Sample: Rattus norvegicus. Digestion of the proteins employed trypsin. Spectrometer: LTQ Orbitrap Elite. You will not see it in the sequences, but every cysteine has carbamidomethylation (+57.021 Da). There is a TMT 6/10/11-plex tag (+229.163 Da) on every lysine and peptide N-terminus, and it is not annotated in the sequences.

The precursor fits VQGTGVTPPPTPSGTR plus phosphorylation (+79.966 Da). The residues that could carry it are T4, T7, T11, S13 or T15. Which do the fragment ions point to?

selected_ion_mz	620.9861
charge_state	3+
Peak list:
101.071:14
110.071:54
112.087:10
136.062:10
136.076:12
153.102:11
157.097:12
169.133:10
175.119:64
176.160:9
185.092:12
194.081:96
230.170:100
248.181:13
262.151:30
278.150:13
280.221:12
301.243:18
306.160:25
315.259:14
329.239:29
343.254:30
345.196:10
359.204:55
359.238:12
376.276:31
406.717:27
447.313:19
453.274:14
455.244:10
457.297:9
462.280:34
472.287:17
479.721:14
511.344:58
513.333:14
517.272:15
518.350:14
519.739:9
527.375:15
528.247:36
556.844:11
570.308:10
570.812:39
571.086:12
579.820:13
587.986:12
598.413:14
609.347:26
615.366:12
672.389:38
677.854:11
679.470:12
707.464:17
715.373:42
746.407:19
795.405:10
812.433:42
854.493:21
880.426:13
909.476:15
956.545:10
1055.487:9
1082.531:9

T7 is the modified position, so the peptide reads VQGTGVT(+79.97)PPPTPSGTR. Ion evidence (b4 at 615.366 and b5 at 672.389) fits T7, not T4. Agreement with y8^2+ at 406.717, y7 at 715.373 and y8 at 812.433 is found for T7 but not for T11. It is T7, and not S13, that fits y8^2+ at 406.717, y7 at 715.373 and y8 at 812.433.

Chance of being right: 99%
Assigned peaks: imm. Q at 101.07, imm. R-NH3 at 112.09, y1 at 175.12, intact tag at 230.17, a1 at 301.24, b1 at 329.24, y8^2+ at 406.72, y9^2+ at 455.24, b2 at 457.30, y5 at 517.27, b4 at 615.37, b5 at 672.39, y7 at 715.37, y8-NH3 at 795.41, y8 at 812.43, b7-H3PO4 at 854.49, y9 at 909.48